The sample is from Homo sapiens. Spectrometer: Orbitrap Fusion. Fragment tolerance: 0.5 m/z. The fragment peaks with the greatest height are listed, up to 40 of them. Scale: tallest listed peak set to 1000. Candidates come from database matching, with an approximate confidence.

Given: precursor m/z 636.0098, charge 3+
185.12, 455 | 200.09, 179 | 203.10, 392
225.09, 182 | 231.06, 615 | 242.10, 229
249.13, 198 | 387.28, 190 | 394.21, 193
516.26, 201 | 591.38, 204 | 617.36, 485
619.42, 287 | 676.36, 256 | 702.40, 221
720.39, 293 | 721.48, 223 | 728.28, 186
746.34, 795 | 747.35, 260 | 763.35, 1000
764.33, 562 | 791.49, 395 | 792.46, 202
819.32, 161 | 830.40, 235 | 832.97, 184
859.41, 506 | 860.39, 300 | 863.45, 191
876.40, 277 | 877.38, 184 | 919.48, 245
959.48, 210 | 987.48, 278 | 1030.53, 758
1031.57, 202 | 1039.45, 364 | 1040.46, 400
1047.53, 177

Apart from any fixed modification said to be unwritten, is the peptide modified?
Yes, the following: a heavy SILAC label on R2 and a heavy SILAC label on R16.

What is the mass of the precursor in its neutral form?
1905.008 Da [(m/z − 1.00728) × 3].

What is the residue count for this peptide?
Length: 16 residues.

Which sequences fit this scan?
IR(+10.01)EPLTAQQLETTTER(+10.01)
P(correct): 0.99

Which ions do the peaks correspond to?
- y6, 746.34
- y7, 859.41
- y5, 617.36
- y1, 185.12
- b7, 791.49
- y7 13C, 860.39
- b6, 720.39
- b5, 619.42
- y8, 987.48
- y6 13C, 747.35
- b8, 919.48
- b6-H2O, 702.40
- a5, 591.38
- b7 13C, 792.46
- y4, 516.26
- y6-H2O, 728.28
- b9, 1047.53

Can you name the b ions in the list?
b5, b6, b7, b8 and b9.

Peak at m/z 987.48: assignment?
The signal at m/z 987.48 is annotated y8: the last 8 residues (QLETTTER), charge 1+.

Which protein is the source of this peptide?
Coiled-coil and C2 domain-containing protein 1A (CC2D1A, Q6P1N0), residues 790 to 805.